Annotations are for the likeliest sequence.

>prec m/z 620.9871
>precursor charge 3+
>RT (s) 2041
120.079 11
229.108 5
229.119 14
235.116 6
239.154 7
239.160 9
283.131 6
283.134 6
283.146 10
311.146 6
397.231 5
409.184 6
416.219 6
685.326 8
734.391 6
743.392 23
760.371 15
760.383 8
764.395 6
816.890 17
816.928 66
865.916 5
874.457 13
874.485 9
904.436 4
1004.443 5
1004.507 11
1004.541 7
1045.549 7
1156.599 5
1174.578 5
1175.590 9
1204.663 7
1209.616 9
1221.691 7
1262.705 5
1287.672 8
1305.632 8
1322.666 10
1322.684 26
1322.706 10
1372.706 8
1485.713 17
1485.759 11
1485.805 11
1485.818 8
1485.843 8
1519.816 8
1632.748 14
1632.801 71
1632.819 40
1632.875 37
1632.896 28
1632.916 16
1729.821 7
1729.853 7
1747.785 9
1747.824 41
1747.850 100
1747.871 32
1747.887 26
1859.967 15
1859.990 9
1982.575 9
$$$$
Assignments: 816.93 y13^2 | 1632.82 y13 | 1747.87 y14 | 743.39 y12^2 | 229.12 b2 | 874.46 y14^2 | 1004.51 y8-NH3 | 1485.76 y12 | 120.08 imm(F) | 1322.71 y11 | 1729.85 b14 | 764.40 y6 | 734.39 y12-H2O^2 | 865.92 y14-NH3^2
Match: IDFYTSITRARFEEL
Conf.: 99%
Calculated monoisotopic mass: 1859.9418 Da; Precursor error: -1.2 ppm; Intensity explained: 27%; Bonds covered: 6 of 14; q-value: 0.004; Precursor neutral mass: 1859.939 Da; Stretches of unproven order: T5-R9, A10-E14

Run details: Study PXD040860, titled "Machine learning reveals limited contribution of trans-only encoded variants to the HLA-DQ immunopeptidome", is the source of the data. The analysed material came from Homo sapiens. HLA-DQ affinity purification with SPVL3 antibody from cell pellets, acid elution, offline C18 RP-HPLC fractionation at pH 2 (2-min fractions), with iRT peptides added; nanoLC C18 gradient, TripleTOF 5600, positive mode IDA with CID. Sample details: run type: fraction series; strain: IHW09031; material: HLA-homozygous B lymphoblastoid cells; medium: RPMI with 15% fetal bovine serum and sodium pyruvate; extract: HLA-DQ-bound peptides (SPVL3 antibody affinity eluate); fraction: RP-HPLC fraction 24. Note that the peptides were measured with no protease digestion. Tandem mass spectra were obtained on TripleTOF 5600.